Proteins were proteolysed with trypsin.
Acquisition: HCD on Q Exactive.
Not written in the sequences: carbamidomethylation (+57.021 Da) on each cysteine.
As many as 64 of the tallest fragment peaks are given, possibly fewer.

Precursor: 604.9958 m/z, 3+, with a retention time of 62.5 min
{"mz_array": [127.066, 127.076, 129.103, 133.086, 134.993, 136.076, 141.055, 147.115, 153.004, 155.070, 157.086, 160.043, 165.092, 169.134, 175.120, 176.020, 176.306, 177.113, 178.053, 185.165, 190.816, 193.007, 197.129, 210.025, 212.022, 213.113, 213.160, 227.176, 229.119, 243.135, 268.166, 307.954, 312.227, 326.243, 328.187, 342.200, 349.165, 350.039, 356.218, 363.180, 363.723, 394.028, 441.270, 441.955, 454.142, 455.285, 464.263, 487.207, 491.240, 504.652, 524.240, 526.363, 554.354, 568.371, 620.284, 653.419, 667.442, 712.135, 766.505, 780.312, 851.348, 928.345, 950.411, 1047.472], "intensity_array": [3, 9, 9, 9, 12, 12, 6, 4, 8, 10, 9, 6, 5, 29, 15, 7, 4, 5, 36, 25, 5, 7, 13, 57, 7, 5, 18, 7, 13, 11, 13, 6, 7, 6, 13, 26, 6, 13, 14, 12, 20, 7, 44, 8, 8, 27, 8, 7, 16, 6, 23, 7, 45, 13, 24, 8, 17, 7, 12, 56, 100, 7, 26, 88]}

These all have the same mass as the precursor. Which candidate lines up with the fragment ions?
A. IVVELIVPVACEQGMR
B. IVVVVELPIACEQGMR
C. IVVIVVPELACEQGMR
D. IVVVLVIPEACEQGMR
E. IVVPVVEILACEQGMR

Answer: A
The b and y ions that match come to 15 for A, 8 for B, 8 for C, 8 for D and 8 for E.

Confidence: 0.99
Peaks accounted for: y7 = 851.348, y9 = 1047.472, y6 = 780.312, b5 = 554.354, b4 = 441.270, internal VP-CO = 169.134, internal VELI = 455.285, internal VEL = 342.200, y8 = 950.411, a2 = 185.165, y5 = 620.284, y9++ = 524.240, b2 = 213.160, b6 = 667.442, y4 = 491.240, y1 = 175.120, internal ELI = 356.218, internal VE = 229.119, internal VP = 197.129, internal VVE = 328.187, internal PVA = 268.166, b7 = 766.505, y3 = 363.180, internal EL = 243.135, internal LI = 227.176, b3 = 312.227, a5 = 526.363, internal LIV = 326.243